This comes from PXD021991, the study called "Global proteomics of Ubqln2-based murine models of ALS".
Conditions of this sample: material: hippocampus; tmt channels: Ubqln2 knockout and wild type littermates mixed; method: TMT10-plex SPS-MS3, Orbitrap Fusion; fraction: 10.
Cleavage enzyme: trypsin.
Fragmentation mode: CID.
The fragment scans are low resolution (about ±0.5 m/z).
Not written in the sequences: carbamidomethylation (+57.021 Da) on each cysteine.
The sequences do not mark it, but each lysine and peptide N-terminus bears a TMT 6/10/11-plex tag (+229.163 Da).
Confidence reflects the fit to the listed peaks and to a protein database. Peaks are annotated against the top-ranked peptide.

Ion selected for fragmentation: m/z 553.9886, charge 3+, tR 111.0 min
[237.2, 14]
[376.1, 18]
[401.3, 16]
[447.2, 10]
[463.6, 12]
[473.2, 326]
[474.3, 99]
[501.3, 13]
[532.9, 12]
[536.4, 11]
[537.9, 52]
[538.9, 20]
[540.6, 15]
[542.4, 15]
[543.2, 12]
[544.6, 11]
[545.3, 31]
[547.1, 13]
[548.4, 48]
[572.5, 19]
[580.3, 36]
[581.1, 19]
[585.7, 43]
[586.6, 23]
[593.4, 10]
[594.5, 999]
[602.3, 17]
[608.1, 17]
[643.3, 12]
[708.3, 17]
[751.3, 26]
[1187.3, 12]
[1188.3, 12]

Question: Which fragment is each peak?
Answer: 545.3: y(8)++ | 537.9: b(8)++ | 473.2: y(2) or b(2) | 594.5: y(9)++ or b(9)++

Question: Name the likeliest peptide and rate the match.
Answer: {"QDVSPFGNIPK": "98%"}

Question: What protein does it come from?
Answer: Glypican-5 (Gpc5, Q8CAL5, Mus musculus), residues 199 to 209.

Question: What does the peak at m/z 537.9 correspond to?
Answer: m/z 537.9 is due to b(8)++, that is, the first 8 residues (QDVSPFGN), charge 2+.

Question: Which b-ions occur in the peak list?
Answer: b8.